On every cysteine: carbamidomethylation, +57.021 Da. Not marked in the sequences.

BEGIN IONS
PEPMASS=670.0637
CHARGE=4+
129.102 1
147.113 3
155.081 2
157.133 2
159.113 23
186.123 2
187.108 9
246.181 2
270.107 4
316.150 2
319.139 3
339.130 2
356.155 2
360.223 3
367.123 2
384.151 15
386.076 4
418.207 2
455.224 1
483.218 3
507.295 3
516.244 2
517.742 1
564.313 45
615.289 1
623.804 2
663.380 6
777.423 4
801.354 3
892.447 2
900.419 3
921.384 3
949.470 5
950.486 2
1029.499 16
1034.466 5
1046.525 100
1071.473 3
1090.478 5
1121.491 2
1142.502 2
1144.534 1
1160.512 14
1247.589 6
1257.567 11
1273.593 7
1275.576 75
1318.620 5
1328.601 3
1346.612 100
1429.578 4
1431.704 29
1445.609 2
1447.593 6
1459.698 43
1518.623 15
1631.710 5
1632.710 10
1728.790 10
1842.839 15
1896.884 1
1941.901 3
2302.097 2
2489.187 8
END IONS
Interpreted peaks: 129.102 is y1-H2O, 147.113 is y1, 246.181 is y2, 360.223 is y4, 507.295 is y5, 1029.499 is b8, 1257.567 is b22-NH3++, 1273.593 is y22-H2O++, 1631.710 is b13
ID: LMYEHNLQRTACNMTYGSFGGVK (90%)
Mods: only the fixed ones; Molecular formula: C115H177N33O35S3; Error: +0.4 ppm; Cleavages seen: 6 of 22; From protein: Protein PTHB1 (BBS9, Q3SYG4); Protein positions: 125-147; Organism: Homo sapiens; Neutral mass: 2676.226 Da

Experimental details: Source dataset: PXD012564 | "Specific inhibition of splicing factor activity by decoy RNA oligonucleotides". Source organism: Homo sapiens. Recorded for this sample: strain: HEK293; material: nuclear extract; extract: biotinylated RNA oligonucleotide pull-down. Digestion was done with trypsin. MS instrument: Q Exactive. These are deconvoluted peaks, so an ion of higher charge, the precursor included, can appear at its 1+ m/z.